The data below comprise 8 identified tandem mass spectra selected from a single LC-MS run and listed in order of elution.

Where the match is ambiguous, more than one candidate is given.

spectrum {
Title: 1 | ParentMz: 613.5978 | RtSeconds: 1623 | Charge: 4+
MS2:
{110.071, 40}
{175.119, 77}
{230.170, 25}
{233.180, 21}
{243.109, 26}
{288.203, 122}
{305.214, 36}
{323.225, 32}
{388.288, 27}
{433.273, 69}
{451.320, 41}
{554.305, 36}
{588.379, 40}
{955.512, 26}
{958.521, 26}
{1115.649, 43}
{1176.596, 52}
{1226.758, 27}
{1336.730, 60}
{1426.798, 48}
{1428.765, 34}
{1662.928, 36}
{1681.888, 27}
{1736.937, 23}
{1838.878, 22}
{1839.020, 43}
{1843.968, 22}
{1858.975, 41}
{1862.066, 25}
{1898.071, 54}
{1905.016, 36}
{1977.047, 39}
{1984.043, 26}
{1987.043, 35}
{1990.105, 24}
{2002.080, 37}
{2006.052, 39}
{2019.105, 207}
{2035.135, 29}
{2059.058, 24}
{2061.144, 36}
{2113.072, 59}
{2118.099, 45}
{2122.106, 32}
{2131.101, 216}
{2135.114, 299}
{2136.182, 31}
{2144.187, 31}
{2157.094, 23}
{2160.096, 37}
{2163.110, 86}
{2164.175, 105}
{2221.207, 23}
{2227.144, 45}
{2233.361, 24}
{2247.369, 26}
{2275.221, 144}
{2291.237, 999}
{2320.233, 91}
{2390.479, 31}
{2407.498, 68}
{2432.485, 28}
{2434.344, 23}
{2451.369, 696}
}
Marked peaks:
110.071	Imm-H
175.119	y1
288.203	y2
305.214	tag ion
433.273	b1
554.305	y4
1115.649	y6
1336.730	b9
1426.798	y9
1662.928	y11-NH3
1898.071	b11
1905.016	y13-NH3
2002.080	y14-NH3
2019.105	y14
2035.135	b12
2136.182	a13
2164.175	b13
2451.369	precursor
ID: [+304.2071]-QPNQPRPVDK[+304.2071]EHELR
Confidence in the match: 99%
Molecular formula: C94[13C]14H177N29[15N]4O31
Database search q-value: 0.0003
Source protein: RNA binding motif protein 6 (Rbm6, A0A8I6A326)

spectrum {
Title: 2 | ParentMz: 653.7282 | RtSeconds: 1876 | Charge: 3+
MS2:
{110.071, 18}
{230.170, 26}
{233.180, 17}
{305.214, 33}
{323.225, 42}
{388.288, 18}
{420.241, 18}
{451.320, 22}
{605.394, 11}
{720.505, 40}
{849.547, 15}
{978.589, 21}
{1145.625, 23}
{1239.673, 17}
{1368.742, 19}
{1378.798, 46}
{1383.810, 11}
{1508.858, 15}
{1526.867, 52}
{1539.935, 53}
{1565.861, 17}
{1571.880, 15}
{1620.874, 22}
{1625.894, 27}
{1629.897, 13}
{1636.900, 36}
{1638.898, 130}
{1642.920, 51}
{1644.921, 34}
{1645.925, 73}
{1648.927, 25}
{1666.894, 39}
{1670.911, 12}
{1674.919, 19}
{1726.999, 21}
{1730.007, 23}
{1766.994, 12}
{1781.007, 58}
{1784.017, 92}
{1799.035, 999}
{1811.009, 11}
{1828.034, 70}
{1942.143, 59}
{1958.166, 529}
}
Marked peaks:
305.214	tag ion
420.241	b1
451.320	y1
720.505	y3
849.547	y4
978.589	y5
1239.673	b5
1508.858	b7
1539.935	y7
ID: [+304.2071]-DK[+304.2071]EEEIRK[+304.2071]
Confidence in the match: 90%
Molecular formula: C67[13C]21H150N16[15N]6O26
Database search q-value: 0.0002

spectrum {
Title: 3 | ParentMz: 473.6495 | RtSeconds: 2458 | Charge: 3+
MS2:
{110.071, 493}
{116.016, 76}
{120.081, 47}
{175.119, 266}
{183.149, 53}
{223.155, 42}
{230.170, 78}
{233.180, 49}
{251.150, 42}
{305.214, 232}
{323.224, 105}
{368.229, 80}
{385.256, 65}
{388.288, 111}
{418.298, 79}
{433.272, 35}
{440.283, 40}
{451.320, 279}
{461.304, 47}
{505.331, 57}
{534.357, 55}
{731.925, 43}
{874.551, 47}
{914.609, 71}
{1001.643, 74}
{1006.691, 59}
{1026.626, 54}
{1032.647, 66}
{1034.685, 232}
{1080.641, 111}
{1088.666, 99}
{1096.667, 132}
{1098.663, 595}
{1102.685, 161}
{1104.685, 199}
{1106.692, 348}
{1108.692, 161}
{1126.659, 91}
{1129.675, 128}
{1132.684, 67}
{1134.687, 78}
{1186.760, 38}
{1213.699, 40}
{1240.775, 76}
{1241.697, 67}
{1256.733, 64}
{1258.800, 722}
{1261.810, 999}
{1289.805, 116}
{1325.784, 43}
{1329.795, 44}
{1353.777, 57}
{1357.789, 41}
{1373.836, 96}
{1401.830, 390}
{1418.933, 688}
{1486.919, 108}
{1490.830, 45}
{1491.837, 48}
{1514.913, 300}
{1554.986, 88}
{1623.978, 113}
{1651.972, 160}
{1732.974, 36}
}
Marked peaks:
175.119	y1
305.214	tag ion
368.229	y3-NH3
385.256	y3
418.298	b1
505.331	b2
914.609	y5
1001.643	y6
1006.691	a4
1034.685	b4
1418.933	precursor
ID: [+304.2071]-LSPK[+304.2071]PLR
Confidence in the match: 85%
Molecular formula: C53[13C]14H117N13[15N]4O15
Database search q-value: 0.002
Source protein: Pleckstrin homology domain-containing family F member 1 (Plekhf1, Q68FU1)

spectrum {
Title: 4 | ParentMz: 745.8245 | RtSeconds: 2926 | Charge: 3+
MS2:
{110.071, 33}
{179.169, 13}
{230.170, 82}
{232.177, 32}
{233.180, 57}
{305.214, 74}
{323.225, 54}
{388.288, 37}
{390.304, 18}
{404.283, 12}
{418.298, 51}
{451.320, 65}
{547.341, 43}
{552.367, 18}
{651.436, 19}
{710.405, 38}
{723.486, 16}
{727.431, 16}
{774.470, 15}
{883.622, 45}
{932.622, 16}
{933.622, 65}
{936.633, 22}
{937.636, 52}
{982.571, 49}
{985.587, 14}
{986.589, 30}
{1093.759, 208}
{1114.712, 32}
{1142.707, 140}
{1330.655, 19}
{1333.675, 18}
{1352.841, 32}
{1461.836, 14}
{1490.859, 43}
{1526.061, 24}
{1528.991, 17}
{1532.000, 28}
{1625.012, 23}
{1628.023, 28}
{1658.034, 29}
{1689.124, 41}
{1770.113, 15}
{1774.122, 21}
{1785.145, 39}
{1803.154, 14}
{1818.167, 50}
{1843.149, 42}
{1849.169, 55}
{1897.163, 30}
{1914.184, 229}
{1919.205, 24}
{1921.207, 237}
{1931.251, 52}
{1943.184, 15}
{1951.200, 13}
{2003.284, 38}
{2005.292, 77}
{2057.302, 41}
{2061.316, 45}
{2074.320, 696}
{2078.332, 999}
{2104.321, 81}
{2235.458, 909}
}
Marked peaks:
305.214	tag ion
390.304	a1
418.298	b1
451.320	y1
547.341	b2
710.405	b3
883.622	y2
1093.759	y4
1114.712	a4
1142.707	b4
1352.841	b6
1526.061	y5
1689.124	y6
1785.145	b7
1818.167	y7
2235.458	precursor
ID: [+304.2071]-LEYK[+304.2071]PIK[+304.2071]K[+304.2071]
Confidence in the match: 90%
Molecular formula: C81[13C]28H183N15[15N]8O24
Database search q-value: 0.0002
Source protein: Pyruvate carboxylase, mitochondrial (Pc, P52873)

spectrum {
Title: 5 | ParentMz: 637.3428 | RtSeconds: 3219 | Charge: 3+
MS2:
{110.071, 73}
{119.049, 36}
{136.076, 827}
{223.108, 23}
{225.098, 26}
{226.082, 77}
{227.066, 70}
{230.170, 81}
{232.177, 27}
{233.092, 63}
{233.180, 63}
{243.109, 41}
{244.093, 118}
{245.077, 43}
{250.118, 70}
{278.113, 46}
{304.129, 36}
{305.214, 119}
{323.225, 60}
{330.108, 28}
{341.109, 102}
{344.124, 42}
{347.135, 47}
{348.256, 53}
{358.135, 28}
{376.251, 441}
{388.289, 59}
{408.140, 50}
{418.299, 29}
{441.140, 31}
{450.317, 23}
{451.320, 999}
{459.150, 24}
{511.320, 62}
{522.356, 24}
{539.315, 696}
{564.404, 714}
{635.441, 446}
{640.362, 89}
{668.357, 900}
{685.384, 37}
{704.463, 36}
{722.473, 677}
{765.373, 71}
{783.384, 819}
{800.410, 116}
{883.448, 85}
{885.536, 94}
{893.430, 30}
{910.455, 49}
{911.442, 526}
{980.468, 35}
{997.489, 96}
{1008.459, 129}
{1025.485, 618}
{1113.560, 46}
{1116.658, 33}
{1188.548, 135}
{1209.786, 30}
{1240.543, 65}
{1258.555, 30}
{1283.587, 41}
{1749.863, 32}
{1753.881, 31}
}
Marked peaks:
136.076	Imm-Y
227.066	internal ED-H2O
243.109	internal QN
244.093	internal DQ
245.077	internal ED
250.118	internal NY-CO
278.113	internal NY
305.214	tag ion
348.256	a1
358.135	internal DQN
376.251	b1
408.140	internal YED
451.320	y1
511.320	a2
539.315	b2
564.404	y2
635.441	y3
640.362	a3
668.357	b3
704.463	y4-H2O
722.473	y4
765.373	b4-H2O
783.384	b4
883.448	a5
885.536	y5
893.430	b5-H2O
911.442	b5
997.489	a6
1008.459	b6-NH3
1025.485	b6
1188.548	b7
1258.555	b8-NH3
ID: [+304.2071]-AYEDQNYSALK[+304.2071]
Confidence in the match: 99%
Molecular formula: C73[13C]14H134N16[15N]4O27
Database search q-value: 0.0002
Source protein: Calpain-5 (Capn5, G3V7U6)

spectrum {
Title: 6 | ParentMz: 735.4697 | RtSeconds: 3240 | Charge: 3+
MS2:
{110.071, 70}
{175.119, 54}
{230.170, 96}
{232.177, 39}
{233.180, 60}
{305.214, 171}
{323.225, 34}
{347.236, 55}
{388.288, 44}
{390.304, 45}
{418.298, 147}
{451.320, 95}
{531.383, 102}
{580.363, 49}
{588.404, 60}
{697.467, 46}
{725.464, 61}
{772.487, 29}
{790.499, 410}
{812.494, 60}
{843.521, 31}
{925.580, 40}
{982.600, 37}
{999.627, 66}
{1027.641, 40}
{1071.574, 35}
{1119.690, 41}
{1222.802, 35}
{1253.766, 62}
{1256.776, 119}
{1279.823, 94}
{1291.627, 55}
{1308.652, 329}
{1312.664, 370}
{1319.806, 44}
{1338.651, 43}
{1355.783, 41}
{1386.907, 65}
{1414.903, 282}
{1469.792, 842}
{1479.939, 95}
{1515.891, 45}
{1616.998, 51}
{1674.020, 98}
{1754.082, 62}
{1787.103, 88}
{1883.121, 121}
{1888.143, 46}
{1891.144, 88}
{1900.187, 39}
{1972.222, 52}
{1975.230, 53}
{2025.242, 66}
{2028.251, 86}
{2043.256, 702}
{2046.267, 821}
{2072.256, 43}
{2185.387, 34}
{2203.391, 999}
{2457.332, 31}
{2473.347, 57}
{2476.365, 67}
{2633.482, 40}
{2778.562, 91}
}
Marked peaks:
110.071	Imm-H
305.214	tag ion
390.304	a1
418.298	b1
451.320	y1
531.383	b2
580.363	y2
588.404	b3
697.467	a4
725.464	b4
772.487	y4-H2O
790.499	y4
812.494	b5
925.580	b6
982.600	b7
1222.802	y5
1279.823	y6
1386.907	a8
1414.903	b8
1479.939	y8
1616.998	y9
1674.020	y10
1754.082	b11
1787.103	y11
ID: [+304.2071]-LIGHSLGK[+304.2071]PLEK[+304.2071]
Confidence in the match: 99%
Molecular formula: C83[13C]21H177N19[15N]6O25
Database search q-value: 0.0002
Source protein: Rab3 GTPase-activating protein catalytic subunit (Rab3gap1, F1LP59)

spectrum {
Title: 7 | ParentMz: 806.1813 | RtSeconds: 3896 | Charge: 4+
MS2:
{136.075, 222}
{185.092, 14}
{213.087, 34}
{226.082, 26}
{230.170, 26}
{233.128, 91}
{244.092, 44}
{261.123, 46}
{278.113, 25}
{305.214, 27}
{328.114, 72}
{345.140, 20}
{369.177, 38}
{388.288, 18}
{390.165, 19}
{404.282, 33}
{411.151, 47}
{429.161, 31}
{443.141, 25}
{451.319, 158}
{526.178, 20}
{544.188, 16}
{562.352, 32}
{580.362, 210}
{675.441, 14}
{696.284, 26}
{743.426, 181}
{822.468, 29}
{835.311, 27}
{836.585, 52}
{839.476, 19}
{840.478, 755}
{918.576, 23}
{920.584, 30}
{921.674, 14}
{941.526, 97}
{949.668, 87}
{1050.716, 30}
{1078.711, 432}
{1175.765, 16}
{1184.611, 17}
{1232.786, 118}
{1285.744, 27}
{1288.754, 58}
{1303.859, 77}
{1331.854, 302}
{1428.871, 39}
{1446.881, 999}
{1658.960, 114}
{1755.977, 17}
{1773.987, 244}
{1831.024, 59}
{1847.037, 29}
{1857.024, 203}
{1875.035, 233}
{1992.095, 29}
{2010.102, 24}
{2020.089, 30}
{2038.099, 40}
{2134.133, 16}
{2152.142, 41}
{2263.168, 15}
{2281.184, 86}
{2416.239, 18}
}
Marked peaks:
136.075	Imm-Y
185.092	internal DP-CO
213.087	internal DP
226.082	internal NE-H2O
233.128	internal PY-CO
244.092	internal NE
261.123	internal PY
278.113	internal YN
305.214	tag ion
328.114	internal DPD
345.140	internal NET
369.177	internal PGVD
390.165	internal PYE
404.282	b1
429.161	internal PDDT
443.141	internal DPDD
451.319	y1
562.352	y2-H2O
580.362	y2
675.441	internal K[+304.2071]IE
743.426	y3
822.468	y4-H2O
836.585	b2
840.478	y4
921.674	a3
941.526	y5
949.668	b3
1050.716	a4
1078.711	b4
1175.765	b5
1184.611	y7
1232.786	b6
1303.859	a7
1331.854	b7
1428.871	b8-H2O
1446.881	b8
1658.960	b10
1755.977	b11-H2O
1773.987	b11
1847.037	a12
1857.024	b12-H2O
1875.035	b12
2010.102	a13
2020.089	b13-H2O
2038.099	b13
2134.133	b14-H2O
2152.142	b14
2263.168	b15-H2O
2281.184	b15
ID: [+304.2071]-VK[+304.2071]IEPGVDPDDTYNETPYEK[+304.2071]
Confidence in the match: 99%
Molecular formula: C126[13C]21H228N26[15N]6O47
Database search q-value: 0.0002
Source protein: Aminopeptidase B (Rnpep, O09175)

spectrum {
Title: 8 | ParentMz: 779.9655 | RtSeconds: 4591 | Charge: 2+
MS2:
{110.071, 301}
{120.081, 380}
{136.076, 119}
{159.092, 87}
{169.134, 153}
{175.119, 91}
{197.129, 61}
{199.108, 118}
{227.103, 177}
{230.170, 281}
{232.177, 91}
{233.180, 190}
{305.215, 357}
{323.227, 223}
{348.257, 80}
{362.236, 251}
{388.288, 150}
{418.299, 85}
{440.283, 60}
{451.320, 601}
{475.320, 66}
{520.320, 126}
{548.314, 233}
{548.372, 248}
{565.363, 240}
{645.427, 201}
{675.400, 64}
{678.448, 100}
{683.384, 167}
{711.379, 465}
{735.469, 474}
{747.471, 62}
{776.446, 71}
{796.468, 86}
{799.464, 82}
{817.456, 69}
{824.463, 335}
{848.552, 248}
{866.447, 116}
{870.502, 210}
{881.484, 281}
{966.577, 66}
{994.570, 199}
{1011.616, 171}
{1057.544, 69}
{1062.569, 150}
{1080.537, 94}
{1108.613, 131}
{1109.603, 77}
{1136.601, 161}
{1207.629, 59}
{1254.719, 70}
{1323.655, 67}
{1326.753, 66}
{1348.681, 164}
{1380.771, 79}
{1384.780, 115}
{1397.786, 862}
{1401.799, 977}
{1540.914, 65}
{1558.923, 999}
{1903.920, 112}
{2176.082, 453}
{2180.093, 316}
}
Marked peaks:
136.076	Imm-Y
159.092	Imm-W
305.215	tag ion
362.236	b1
451.320	y1
520.320	a2
548.314	b2
565.363	y2
678.448	y3
683.384	a3
711.379	b3
735.469	y4
796.468	a4
824.463	b4
848.552	y5
881.484	b5
966.577	a6
994.570	b6
1011.616	y6
1108.613	b7
1558.923	precursor
ID: [+304.2071]-GWYLGLNK[+304.2071]
Confidence in the match: 99%
Molecular formula: C62[13C]14H117N13[15N]4O17
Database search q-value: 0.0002
Source protein: Fibroblast growth factor 13 (Fgf13, Q9ERW3)

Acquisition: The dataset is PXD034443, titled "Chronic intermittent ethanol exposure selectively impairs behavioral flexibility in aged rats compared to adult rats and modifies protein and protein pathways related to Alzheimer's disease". The sample analysed here came from Rattus norvegicus. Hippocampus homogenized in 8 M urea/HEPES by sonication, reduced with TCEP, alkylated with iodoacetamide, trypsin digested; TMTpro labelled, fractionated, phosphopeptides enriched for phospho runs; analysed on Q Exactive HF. Recorded for this sample: material: hippocampus; time: aged (70 weeks old at start); tmt mix: ethanol gavage and water gavage rats; fraction: 22. Enzyme used for proteolysis: trypsin. Source instrument: Q Exactive HF.